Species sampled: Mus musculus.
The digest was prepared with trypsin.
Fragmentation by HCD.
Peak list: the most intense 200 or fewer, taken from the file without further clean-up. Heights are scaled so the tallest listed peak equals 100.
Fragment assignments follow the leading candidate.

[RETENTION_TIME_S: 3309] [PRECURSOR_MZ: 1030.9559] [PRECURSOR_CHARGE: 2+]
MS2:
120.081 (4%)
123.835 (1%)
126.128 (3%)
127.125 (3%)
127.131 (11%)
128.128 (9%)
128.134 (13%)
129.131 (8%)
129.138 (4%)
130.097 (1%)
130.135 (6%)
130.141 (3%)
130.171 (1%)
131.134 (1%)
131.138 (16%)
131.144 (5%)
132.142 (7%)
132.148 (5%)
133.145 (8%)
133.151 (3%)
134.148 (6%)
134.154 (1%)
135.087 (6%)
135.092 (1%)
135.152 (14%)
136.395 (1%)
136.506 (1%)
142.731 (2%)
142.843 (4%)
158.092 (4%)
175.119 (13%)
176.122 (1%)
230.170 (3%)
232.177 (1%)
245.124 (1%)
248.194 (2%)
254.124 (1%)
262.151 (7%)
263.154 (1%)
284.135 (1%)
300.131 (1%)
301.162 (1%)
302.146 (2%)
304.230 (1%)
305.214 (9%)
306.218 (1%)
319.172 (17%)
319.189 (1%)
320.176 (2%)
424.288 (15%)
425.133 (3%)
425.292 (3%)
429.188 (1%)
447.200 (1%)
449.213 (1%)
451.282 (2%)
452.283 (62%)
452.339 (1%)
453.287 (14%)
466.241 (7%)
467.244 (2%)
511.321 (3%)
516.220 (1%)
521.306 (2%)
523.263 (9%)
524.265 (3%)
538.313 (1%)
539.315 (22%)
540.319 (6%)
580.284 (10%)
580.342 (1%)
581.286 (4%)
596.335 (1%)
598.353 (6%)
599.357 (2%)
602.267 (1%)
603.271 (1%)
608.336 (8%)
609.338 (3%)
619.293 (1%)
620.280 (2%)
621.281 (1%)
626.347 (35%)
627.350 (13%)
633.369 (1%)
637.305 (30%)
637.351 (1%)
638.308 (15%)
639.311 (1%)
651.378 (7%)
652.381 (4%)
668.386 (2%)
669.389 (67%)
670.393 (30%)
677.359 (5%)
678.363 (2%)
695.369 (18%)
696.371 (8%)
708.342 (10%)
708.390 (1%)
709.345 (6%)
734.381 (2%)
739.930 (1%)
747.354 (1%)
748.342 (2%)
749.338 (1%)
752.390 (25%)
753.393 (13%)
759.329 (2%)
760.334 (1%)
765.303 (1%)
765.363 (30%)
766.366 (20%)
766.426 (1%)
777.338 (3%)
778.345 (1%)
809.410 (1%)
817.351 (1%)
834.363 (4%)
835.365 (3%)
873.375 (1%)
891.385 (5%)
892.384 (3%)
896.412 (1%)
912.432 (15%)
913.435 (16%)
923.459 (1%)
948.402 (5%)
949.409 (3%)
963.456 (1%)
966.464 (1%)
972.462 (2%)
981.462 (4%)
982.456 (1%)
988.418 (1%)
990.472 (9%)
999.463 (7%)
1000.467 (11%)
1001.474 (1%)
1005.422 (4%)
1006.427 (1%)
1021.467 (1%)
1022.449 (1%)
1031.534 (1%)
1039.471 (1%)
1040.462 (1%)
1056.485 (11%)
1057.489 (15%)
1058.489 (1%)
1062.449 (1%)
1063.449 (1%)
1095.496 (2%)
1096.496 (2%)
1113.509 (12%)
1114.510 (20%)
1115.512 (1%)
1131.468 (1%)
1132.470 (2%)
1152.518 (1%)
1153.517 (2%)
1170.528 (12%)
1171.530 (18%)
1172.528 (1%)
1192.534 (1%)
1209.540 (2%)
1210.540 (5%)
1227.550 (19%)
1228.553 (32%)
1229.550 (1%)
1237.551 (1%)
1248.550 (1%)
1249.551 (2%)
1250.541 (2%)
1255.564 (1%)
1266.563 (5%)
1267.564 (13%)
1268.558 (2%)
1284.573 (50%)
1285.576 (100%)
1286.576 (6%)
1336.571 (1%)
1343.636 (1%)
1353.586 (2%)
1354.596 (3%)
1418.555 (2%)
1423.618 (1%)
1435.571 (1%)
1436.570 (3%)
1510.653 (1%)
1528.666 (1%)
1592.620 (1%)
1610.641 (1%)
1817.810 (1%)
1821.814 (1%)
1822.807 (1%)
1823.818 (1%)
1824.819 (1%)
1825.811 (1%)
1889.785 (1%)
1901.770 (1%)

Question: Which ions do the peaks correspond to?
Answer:
| m/z | ion |
|---|---|
| 120.081 | imm. F |
| 126.128 | reporter ion |
| 127.125 | reporter ion |
| 127.131 | reporter ion |
| 128.128 | reporter ion |
| 128.134 | reporter ion |
| 129.131 | reporter ion |
| 129.138 | reporter ion |
| 130.135 | reporter ion |
| 130.141 | reporter ion |
| 131.134 | reporter ion |
| 131.138 | reporter ion |
| 131.144 | reporter ion |
| 132.142 | reporter ion |
| 132.148 | reporter ion |
| 133.145 | reporter ion |
| 133.151 | reporter ion |
| 134.148 | reporter ion |
| 134.154 | reporter ion |
| 135.152 | reporter ion |
| 158.092 | y(1)-NH3 |
| 175.119 | y(1) |
| 176.122 | y(1)+i |
| 245.124 | y(2)-NH3 |
| 262.151 | y(2) |
| 263.154 | y(2)+i |
| 301.162 | y(3)-H2O |
| 302.146 | y(3)-NH3 |
| 305.214 | cleaved tag |
| 306.218 | cleaved tag+i |
| 319.172 | y(3) |
| 320.176 | y(3)+i |
| 424.288 | a(1) |
| 425.292 | a(1)+i |
| 449.213 | y(4)-NH3 |
| 452.283 | b(1) |
| 453.287 | b(1)+i |
| 466.241 | y(4) |
| 467.244 | y(4)+i |
| 511.321 | a(2) |
| 521.306 | b(2)-H2O |
| 523.263 | y(5) |
| 524.265 | y(5)+i |
| 539.315 | b(2) |
| 540.319 | b(2)+i |
| 580.284 | y(6) |
| 581.286 | y(6)+i |
| 598.353 | a(3) |
| 599.357 | a(3)+i |
| 608.336 | b(3)-H2O |
| 609.338 | b(3)-H2O+i |
| 619.293 | y(7)-H2O |
| 620.280 | y(7)-NH3 |
| 621.281 | y(7)-NH3+i |
| 626.347 | b(3) |
| 627.350 | b(3)+i |
| 637.305 | y(7) |
| 638.308 | y(7)+i |
| 639.311 | y(7)+2i |
| 708.342 | y(8) |
| 709.345 | y(8)+i |
| 747.354 | y(9)-H2O |
| 748.342 | y(9)-NH3 |
| 759.329 | b(4)-H2O |
| 760.334 | b(4)-H2O+i |
| 765.363 | y(9) |
| 766.366 | y(9)+i |
| 777.338 | b(4) |
| 778.345 | b(4)+i |
| 834.363 | b(5) |
| 835.365 | b(5)+i |
| 873.375 | b(6)-H2O |
| 891.385 | b(6) |
| 892.384 | b(6)+i |
| 912.432 | y(10) |
| 913.435 | y(10)+i |
| 948.402 | b(7) |
| 949.409 | b(7)+i |
| 981.462 | y(11)-H2O |
| 999.463 | y(11) |
| 1005.422 | b(8) |
| 1006.427 | b(8)+i |
| 1022.449 | prec-NH3²⁺ |
| 1056.485 | y(12) |
| 1062.449 | b(9) |
| 1063.449 | b(9)+i |
| 1095.496 | y(13)-H2O |
| 1096.496 | y(13)-H2O+i |
| 1113.509 | y(13) |
| 1131.468 | b(10)-H2O |
| 1132.470 | b(10)-H2O+i |
| 1152.518 | y(14)-H2O |
| 1170.528 | y(14) |
| 1209.540 | y(15)-H2O |
| 1227.550 | y(15) |
| 1266.563 | y(16)-H2O |
| 1284.573 | y(16) |
| 1435.571 | y(17) |

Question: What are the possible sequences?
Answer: [TMTpro]-FSSC[Trioxidation]GGGGGSFGAGGGFGSR
Match confidence: good, 90%